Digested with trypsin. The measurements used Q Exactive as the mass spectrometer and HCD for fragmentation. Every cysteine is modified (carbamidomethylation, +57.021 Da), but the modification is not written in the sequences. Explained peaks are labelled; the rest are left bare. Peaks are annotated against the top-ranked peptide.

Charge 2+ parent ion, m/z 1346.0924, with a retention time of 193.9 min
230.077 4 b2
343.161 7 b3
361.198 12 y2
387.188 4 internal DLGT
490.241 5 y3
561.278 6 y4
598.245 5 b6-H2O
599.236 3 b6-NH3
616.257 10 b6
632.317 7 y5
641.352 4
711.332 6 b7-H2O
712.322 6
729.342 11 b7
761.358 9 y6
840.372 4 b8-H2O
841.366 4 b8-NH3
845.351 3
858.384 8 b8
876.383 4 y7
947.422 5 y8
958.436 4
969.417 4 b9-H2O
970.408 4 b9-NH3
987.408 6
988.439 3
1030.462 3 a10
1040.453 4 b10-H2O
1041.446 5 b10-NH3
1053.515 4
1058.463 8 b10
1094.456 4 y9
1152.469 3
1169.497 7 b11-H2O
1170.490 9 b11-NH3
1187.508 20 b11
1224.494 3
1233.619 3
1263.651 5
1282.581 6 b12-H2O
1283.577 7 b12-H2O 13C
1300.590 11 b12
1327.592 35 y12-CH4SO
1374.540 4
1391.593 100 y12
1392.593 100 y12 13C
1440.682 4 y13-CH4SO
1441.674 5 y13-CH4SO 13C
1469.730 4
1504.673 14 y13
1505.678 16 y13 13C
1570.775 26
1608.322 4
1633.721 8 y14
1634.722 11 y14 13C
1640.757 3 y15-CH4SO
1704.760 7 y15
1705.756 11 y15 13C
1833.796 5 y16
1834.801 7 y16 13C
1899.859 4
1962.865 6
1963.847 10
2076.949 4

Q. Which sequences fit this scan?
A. NDLGTDIEEAEIPAEM[Oxidation]ADEAAEWR
Probability: 99%

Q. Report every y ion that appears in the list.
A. y2, y3, y4, y5, y6, y7, y8, y9, y12, y13, y14, y15 and y16.

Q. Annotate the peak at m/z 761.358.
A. That peak, m/z 761.358, is y6: the last 6 residues (EAAEWR), charge 1+.